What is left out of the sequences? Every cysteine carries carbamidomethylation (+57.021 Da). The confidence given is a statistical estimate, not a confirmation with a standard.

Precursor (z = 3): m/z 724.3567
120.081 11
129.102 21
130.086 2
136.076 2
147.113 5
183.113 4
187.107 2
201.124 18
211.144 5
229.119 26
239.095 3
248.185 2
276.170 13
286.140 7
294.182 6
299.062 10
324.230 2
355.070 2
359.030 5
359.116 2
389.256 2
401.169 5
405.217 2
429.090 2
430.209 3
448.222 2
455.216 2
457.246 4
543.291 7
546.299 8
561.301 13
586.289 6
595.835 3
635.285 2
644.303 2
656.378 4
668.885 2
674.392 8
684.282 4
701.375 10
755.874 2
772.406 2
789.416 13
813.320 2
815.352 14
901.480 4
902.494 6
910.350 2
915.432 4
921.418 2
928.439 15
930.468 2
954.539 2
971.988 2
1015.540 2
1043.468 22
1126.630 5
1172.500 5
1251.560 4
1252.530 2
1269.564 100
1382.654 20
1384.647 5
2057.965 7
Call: IDLGDFKLPEN[Deamidated]LNDEYFK [99%]
PTMs: deamidation on N11
Theoretical neutral mass: 2170.0470 Da
Precursor mass error: +0.6 ppm
Matched intensity: 75%
Cleavages seen: 14 of 17
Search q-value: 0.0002
Source protein: Large ribosomal subunit protein eL6 (LOC113503104, A0A7E5WJ27)
Position in protein: 178-195
Measured neutral mass: 2170.048 Da
Residues whose order the peaks leave open: G4-F6, N13-D14
Peaks accounted for:
y10: 1269.56
b2: 229.12
y8: 1043.47
y1-H2O: 129.10
y11: 1382.65
a2: 201.12
y7: 928.44
y6: 815.35
y2-H2O: 276.17
b7: 789.42
Imm-F: 120.08
int(DLG): 286.14
y17: 2057.97
b8: 902.49
y2: 294.18
y4: 586.29
int(LP): 211.14
y1: 147.11
y9: 1172.50
int(DLGD): 401.17
y15^2+: 915.43
y3: 457.25
y10-H2O: 1251.56
y5-NH3: 684.28
y10^2+: 635.29
int(LPEN[Deamidated]): 455.22
Imm-Y: 136.08
int(GDFK): 448.22
y10-NH3: 1252.53
y1-NH3: 130.09
y16^2+: 971.99
y12^2+: 755.87
int(FKL): 389.26

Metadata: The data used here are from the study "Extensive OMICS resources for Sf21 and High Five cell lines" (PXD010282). Species listed for the study: Spodoptera frugiperda and Trichoplusia ni. Experimental condition: strain: High Five; material: cells; extract: tryptic peptides, high pH reversed-phase prefractionated; method: MaxQuant Andromeda peak list, HCD FTMS. Proteins were cut into peptides with trypsin. Charge deconvolution was applied to those fragments whose charge was readable.